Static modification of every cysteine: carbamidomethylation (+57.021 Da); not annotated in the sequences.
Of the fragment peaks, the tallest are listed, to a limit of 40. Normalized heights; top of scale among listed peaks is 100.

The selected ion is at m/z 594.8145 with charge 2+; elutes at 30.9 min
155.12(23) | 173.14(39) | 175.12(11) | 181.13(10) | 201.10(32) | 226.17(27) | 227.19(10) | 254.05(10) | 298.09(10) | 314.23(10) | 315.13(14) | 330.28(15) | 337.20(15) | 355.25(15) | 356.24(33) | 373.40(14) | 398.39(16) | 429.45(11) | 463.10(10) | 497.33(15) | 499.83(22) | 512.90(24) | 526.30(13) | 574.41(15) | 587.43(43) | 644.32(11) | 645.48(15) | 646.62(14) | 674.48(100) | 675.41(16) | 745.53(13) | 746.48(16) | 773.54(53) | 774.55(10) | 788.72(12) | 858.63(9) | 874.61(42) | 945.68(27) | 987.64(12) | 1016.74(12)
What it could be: {"ATAATVSPVTDR": 0.99}
Mods: none; Elemental formula: C49H85N15O19; Calculated mass: 1187.6146 Da; Precursor mass error: -0.1 ppm; Matched intensity: 57%; Backbone bonds with an ion: 7 of 11; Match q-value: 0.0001; Observed mass: 1187.614 Da; Order not shown by the fragments: A1-T2, P8-D11
Peak annotations:
- 155.12: b_2-18
- 173.14: b_2
- 175.12: y_1
- 226.17: b_3-18
- 315.13: b_4
- 398.39: b_5-18
- 497.33: b_6-18
- 574.41: a_7
- 587.43: y_5
- 674.48: y_6
- 675.41: y_6 isotope
- 773.54: y_7
- 774.55: y_7 isotope
- 874.61: y_8
- 945.68: y_9
- 1016.74: y_10

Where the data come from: The proteins were cleaved with trypsin. The peptide ions were fragmented by HCD. MS2 resolution: low (0.5 m/z tolerance).